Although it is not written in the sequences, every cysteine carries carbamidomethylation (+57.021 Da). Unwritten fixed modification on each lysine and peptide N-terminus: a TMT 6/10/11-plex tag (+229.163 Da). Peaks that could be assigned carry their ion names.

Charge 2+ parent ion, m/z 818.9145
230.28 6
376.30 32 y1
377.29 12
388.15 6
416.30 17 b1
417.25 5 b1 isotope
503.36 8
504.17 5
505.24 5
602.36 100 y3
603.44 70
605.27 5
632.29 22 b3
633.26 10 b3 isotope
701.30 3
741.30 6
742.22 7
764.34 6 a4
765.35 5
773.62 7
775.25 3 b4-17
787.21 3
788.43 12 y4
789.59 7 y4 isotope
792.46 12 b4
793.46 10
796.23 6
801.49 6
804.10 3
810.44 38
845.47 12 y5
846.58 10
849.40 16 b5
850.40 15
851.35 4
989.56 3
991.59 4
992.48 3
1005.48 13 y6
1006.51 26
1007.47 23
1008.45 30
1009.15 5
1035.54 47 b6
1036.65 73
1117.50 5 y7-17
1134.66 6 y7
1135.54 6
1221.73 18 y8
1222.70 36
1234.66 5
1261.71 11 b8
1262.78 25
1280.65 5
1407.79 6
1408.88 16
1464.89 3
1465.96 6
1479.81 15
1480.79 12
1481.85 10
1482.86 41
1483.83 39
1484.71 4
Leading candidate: WSQ(deam)CGWPEK
Conf.: secure, 99%
Modifications: deamidation on Q3 | Molecular formula: C69[13C]8H111N15[15N]2O20S | Precursor error: +1.4 ppm | Share of listed intensity explained: 36% | Backbone bonds with an ion: 7 of 8 | Protein match: 60S ribosomal protein L17 (PAPYR_9560, A0ABQ8UDM6) | Protein positions: 84-92 | Protein's organism: Paratrimastix pyriformis | Observed mass: 1635.814 Da | Residues whose order the peaks leave open: P7-E8

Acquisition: Sample species: Paratrimastix pyriformis. The sample: material: cells; tmt channels: differential centrifugation subcellular fractions (LOPIT). Protein digestion was performed with trypsin. How were the spectra acquired? On Orbitrap Fusion, using CID. Low-resolution MS/MS; allow 0.5 m/z on fragment masses.